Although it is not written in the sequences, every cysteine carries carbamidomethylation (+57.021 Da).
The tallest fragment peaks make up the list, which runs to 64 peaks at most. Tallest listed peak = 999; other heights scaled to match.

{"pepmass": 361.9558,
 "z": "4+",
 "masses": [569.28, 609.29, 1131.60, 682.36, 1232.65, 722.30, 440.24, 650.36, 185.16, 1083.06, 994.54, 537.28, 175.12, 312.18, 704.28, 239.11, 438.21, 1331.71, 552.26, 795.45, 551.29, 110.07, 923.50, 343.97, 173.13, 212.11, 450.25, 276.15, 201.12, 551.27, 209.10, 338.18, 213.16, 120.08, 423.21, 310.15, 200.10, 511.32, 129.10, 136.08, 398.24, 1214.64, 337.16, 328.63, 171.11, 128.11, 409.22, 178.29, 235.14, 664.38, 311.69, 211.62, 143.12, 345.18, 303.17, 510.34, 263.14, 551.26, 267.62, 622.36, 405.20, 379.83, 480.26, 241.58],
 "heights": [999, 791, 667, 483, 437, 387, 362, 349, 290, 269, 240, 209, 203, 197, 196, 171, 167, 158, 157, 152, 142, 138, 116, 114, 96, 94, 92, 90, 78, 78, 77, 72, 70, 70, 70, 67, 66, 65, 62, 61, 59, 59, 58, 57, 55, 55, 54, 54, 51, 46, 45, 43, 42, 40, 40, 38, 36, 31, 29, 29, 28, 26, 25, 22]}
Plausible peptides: {"IVTHAQLLEQHR": "99%"}
Precursor mass error: -0.4 ppm; Explained intensity: 64%; Measured neutral mass: 1443.794 Da; Residues whose order the peaks leave open: none
What each peak is:
- imm. H, 110.07
- internal VT-CO, 173.13
- y1+, 175.12
- a2+, 185.16
- internal AQ, 200.10
- internal VT, 201.12
- internal HA, 209.10
- y3-NH3++, 212.11
- b2+, 213.16
- internal TH, 239.11
- internal THA, 310.15
- y2+, 312.18
- internal HAQ, 337.16
- internal VTH, 338.18
- internal VTHA, 409.22
- y3-NH3+, 423.21
- internal THAQ, 438.21
- y3+, 440.24
- internal HAQL, 450.25
- y4-H2O+, 551.27
- y4+, 569.28
- a6+, 622.36
- b6+, 650.36
- y5+, 682.36
- y6+, 795.45
- y7+, 923.50
- y8+, 994.54
- y9+, 1131.60
- y10-H2O+, 1214.64
- y10+, 1232.65
- y11+, 1331.71

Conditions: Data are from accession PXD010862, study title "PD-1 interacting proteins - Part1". The sample was sourced from Mus musculus. Conditions of this sample: material: CD4+ effector T cells; extract: Strep-Tactin affinity purification of PD-1 complexes. The protease used was trypsin. The spectra were recorded on Orbitrap Fusion Lumos. Fragment m/z values are singly charged equivalents where a charge could be assigned, and as recorded otherwise.